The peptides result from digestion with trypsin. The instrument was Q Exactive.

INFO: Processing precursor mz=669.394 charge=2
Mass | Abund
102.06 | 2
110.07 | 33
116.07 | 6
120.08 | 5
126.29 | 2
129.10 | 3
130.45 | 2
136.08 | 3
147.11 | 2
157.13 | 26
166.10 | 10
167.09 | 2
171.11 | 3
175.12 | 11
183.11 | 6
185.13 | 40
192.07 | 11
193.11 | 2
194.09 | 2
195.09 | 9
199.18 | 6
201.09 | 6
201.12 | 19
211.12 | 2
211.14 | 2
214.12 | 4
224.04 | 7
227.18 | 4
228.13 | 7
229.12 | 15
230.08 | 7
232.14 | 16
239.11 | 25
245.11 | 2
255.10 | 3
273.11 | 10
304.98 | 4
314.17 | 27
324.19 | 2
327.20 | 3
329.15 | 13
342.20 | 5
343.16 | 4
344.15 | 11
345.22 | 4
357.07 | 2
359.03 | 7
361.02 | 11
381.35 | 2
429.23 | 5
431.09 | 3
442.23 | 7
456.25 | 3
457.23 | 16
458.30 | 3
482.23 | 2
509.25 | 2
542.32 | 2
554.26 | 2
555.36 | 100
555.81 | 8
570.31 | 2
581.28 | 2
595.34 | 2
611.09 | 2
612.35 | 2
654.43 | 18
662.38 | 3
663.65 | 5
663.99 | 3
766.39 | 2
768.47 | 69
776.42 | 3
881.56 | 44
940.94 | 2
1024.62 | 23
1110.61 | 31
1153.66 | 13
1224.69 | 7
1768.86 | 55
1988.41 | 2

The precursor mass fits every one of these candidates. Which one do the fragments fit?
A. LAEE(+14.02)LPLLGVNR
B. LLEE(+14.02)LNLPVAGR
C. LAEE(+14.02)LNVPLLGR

Result: C, LAEE(+14.02)LNVPLLGR. Count of matched b and y ions: 10 for A, 5 for B and 15 for C.

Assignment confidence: 90%
Identified fragments:
E immonium	102.06
a2+	157.13
int LG	171.11
y1+	175.12
b2+	185.13
int LL-CO	199.18
int AE	201.09
int PL	211.14
int NV	214.12
int LL	227.18
int LN	228.13
y2+	232.14
int EE(+14.02)-CO	245.11
int EE(+14.02)-H2O	255.10
int EE(+14.02)	273.11
b3+	314.17
int LNV	327.20
int AEE(+14.02)	344.15
y3+	345.22
a4+	429.23
b4+	457.23
y4+	458.30
a5+	542.32
y5+	555.36
b5+	570.31
y6+	654.43
y7+	768.47
y8+	881.56
y9+	1024.62
y10+	1153.66
y11+	1224.69